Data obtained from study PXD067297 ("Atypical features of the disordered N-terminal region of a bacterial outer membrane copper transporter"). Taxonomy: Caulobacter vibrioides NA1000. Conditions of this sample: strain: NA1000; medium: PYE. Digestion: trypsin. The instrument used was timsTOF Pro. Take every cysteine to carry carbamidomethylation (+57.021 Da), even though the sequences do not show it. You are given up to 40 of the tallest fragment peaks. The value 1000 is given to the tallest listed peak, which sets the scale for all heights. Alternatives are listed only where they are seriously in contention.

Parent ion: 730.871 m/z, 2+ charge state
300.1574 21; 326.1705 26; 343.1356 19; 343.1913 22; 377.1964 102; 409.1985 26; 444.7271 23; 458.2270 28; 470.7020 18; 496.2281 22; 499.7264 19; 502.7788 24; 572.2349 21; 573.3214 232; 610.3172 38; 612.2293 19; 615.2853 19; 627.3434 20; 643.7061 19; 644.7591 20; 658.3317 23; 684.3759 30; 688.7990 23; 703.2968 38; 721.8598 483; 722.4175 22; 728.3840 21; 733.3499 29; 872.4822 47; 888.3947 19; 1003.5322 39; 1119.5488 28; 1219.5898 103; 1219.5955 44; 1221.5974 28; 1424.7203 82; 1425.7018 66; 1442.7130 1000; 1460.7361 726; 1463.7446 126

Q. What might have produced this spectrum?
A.
- QLTDMNGKPVTEK: 0.99

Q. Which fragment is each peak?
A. 377.1964 (y3) | 573.3214 (y5) | 872.4822 (y8) | 1003.5322 (y9) | 1219.5955 (y11) | 343.1913 (b3) | 458.2270 (b4) | 703.2968 (b6) | 658.3317 (y12-NH3^2) | 326.1705 (b3-NH3) | 572.2349 (b5-NH3) | 721.8598 (prec-H2O^2) | 1460.7361 (prec)

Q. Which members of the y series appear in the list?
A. y3, y5, y8, y9 and y11.

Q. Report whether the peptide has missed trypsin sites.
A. It has none.